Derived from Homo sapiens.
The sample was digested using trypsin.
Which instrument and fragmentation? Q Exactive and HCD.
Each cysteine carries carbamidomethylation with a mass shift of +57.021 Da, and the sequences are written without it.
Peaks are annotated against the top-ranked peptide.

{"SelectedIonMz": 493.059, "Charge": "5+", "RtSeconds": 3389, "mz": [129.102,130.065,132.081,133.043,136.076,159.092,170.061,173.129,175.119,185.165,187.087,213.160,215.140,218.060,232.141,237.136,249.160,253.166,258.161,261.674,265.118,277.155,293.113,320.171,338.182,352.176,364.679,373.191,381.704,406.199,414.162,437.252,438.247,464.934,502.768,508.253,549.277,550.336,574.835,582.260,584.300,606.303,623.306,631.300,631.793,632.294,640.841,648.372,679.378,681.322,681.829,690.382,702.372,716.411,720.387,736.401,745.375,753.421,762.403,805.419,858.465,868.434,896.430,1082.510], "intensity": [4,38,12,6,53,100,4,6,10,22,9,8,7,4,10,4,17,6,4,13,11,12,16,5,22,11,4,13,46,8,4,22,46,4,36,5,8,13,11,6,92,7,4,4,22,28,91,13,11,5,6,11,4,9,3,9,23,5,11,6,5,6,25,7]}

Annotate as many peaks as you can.
133.043  imm C(cam)
136.076  imm Y
159.092  imm W
173.129  a2
175.119  y1
185.165  internal VL-28
213.160  internal VL
218.060  internal GC
232.141  y2
237.136  internal HV
249.160  internal LY-28
265.118  internal YE-28
277.155  internal LY
293.113  internal YE
320.171  b3-18
338.182  b3
373.191  y6-17^2
381.704  y6^2
406.199  internal LYE
437.252  b4
438.247  y7^2
502.768  y8^2
550.336  b5
584.300  y9^2
640.841  y10^2
679.378  b6
690.382  y11^2
736.401  b7
745.375  y6-17
762.403  y6
858.465  y7-17
868.434  a8
896.430  b8
1082.510  b9

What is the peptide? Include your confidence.
SLHVLEGCWVLYELPNYRGR, probability 99%

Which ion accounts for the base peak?
The ion observed at m/z 159.092 is imm W. It represents the immonium ion of tryptophan.

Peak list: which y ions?
y1, y2, y6, y7, y8, y9, y10 and y11.

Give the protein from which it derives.
Gamma-crystallin C (CRYGC, P07315), residues 123 to 142.

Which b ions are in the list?
b3, b4, b5, b6, b7, b8 and b9.